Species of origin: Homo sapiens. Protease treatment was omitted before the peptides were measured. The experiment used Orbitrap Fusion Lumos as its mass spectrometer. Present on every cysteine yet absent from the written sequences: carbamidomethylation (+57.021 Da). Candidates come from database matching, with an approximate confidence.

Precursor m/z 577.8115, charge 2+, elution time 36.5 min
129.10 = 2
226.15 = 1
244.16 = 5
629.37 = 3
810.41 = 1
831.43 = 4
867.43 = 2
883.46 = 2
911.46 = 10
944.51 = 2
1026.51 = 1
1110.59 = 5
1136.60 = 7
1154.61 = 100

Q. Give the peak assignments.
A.
ion	m/z
y2 +PK	244.16
y5 +RQT	629.37
y7 +SD	831.43
y8 +I	944.51
b7	810.41
b8 +T	911.46
y1-H2O	129.10
y2-H2O	226.15
a8	883.46
precursor	1154.61

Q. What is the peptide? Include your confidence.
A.
#1 (pyro)-QVISDRQTPK (prob. 0.99)

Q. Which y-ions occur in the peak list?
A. y2, y5, y7 and y8.

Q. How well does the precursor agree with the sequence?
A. The computed m/z is 577.8118; the error is therefore -0.6 ppm.

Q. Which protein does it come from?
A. Nucleoporin NUP35 (NUP35, Q8NFH5), residues 301 to 310.